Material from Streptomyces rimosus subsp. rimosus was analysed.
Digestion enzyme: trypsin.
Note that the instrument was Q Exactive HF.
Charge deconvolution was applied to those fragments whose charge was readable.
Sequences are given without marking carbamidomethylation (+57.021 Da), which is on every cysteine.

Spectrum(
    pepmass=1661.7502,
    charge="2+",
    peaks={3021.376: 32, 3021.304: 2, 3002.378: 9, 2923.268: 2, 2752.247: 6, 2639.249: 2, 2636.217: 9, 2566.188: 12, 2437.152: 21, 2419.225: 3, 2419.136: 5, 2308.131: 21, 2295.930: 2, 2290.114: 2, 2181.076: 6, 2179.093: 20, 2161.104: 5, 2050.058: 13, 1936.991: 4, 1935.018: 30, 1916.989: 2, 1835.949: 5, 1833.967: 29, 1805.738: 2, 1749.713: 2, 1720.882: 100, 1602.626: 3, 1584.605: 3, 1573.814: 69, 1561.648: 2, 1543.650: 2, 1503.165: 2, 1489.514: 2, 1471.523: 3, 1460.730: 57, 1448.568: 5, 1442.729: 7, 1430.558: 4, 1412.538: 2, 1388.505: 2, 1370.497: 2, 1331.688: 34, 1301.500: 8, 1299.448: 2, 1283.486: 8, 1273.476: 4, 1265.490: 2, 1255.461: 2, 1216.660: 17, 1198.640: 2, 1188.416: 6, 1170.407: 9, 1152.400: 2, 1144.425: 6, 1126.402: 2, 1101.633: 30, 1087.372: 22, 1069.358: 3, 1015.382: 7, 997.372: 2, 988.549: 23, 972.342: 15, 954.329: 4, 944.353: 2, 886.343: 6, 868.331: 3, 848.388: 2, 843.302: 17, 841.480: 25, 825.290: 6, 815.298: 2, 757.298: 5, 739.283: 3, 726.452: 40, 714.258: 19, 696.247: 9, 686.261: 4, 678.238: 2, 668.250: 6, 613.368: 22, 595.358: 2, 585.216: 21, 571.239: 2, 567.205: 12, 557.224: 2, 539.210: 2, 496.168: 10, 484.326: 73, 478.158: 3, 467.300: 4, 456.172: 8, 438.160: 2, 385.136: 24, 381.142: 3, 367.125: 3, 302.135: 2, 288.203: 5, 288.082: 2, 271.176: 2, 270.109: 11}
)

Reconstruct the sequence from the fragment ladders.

The precursor, m/z 1661.7502 with charge state 2+, has neutral mass 3321.486 Da.

From the C-terminus, the y series, with water plus one proton (19.018) as its origin:
y2 288.203: +269.185 = a gap (could be L/I + R, in either order)
y4 484.326: +196.123 = a gap (could be P + V, in either order)
y5 613.368: +129.042 = E
y6 726.452: +113.084 = L/I
y7 841.480: +115.028 = D
y8 988.549: +147.069 = F
y9 1101.633: +113.084 = L/I
y10 1216.660: +115.027 = D
y11 1331.688: +115.028 = D
y12 1460.730: +129.042 = E
y13 1573.814: +113.084 = L/I
y14 1720.882: +147.068 = F
y15 1833.967: +113.085 = L/I
y16 1935.018: +101.051 = T
y17 2050.058: +115.040 = D
y18 2179.093: +129.035 = E
y19 2308.131: +129.038 = E
y? 3021.376: +713.245 = an unassigned stretch
How far from the last y ion to MH+? 301.12 = a gap (could be D + W, in either order)

From the N-terminus, the b series, with one proton (1.007) as its origin:
b? 302.135: +301.128 = an unassigned stretch
b? 571.239: +269.104 = an unassigned stretch
b? 686.261: +115.022 = D
b? 757.298: +71.037 = A
b? 886.343: +129.045 = E
b? 1015.382: +129.039 = E
b? 1144.425: +129.043 = E
b? 1273.476: +129.051 = E
b? 1388.505: +115.029 = D
b? 1602.626: +214.121 = a gap (could be L/I + T, in either order)
b? 1749.713: +147.087 = F

The steps fix {301.128}{269.104}DAEEEEDTLFLEDDLFDLE{196.123}{269.185}, where a mass stands for residues that they leave open. Any L could be I.

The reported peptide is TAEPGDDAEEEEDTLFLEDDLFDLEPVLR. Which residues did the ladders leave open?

Gap 301.128 -> TAE (301.127)
Gap 269.104 -> PGD (269.101)
Gap 196.123 -> PV (196.121)
Gap 269.185 -> LR (269.185)
The whole peptide comes to 3321.494 Da, against 3321.486 measured.

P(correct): 99%
Assignments:
288.203,y2+ +LR
484.326,y4+ +PV
613.368,y5+ +E
726.452,y6+ +L
841.480,y7+ +D
988.549,y8+ +F
1101.633,y9+ +L
1216.660,y10+ +D
1331.688,y11+ +D
1460.730,y12+ +E
1573.814,y13+ +L
1720.882,y14+ +F
1833.967,y15+ +L
1935.018,y16+ +T
2050.058,y17+ +D
2179.093,y18+ +E
2308.131,y19+ +E
2437.152,y20+ +E
2566.188,y21+ +E
3021.376,y26+
302.135,b3+ +TAE
571.239,b6+ +PGD
686.261,b7+ +D
757.298,b8+ +A
886.343,b9+ +E
1015.382,b10+ +E
1144.425,b11+ +E
1273.476,b12+ +E
1388.505,b13+ +D
1602.626,b15+ +TL
1749.713,b16+ +F
271.176,y2-NH3+
467.300,y4-NH3+
595.358,y5-H2O+
1198.640,y10-H2O+
1442.729,y12-H2O+
1916.989,y16-H2O+
2290.114,y19-H2O+
2419.136,y20-H2O+
668.250,b7-H2O+
739.283,b8-H2O+
868.331,b9-H2O+
997.372,b10-H2O+
1255.461,b12-H2O+
1370.497,b13-H2O+
1471.523,b14-H2O+
270.109,internal PGD
288.082,internal GDD
385.136,internal PGDD
456.172,internal PGDDA
585.216,internal PGDDAE